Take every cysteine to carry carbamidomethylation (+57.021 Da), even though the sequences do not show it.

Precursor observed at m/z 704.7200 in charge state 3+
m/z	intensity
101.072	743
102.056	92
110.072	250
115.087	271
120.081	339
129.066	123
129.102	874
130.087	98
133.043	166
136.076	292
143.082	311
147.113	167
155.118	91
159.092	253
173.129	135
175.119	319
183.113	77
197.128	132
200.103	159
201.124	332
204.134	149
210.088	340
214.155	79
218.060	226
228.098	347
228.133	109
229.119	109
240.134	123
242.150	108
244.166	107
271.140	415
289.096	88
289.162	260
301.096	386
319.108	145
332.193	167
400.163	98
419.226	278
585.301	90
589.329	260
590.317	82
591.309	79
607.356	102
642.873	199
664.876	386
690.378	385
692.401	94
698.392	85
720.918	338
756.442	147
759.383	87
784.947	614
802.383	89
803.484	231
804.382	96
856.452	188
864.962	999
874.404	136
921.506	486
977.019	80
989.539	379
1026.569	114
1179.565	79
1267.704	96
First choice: AAQLCGAGVAAVVEKIRENR
Confidence in the match: 99%
Competing matches: nothing close
Modified residues: only the fixed ones
Elemental formula: C88H154N30O28S
Calculated monoisotopic mass: 2111.1270 Da
Share of listed intensity explained: 43%
Bond coverage: 11 of 19
Species: Homo sapiens
Measured neutral mass: 2111.138 Da
Peak identities: y_16++ at 864.96, imm(Q) at 101.07, y_15++ at 784.95, y_17++ at 921.51, b_3 at 271.14, y_13++ at 720.92, y_1 at 175.12, b_2 at 143.08, a_2 at 115.09, y_2 at 289.16, y_11++ at 642.87, y_16-NH3++ at 856.45, imm(C(cam)) at 133.04, y_14++ at 756.44, y_8-NH3 at 1026.57, AGV internal at 228.13, VAA internal at 242.15, y_10++ at 607.36, y_11-NH3 at 1267.70, y_12++ at 692.40, imm(E) at 102.06, CGA internal at 289.10, y_18-NH3++ at 977.02

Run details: Organism: Homo sapiens. Peptides were generated by digestion with trypsin. Note that fragmentation was by HCD.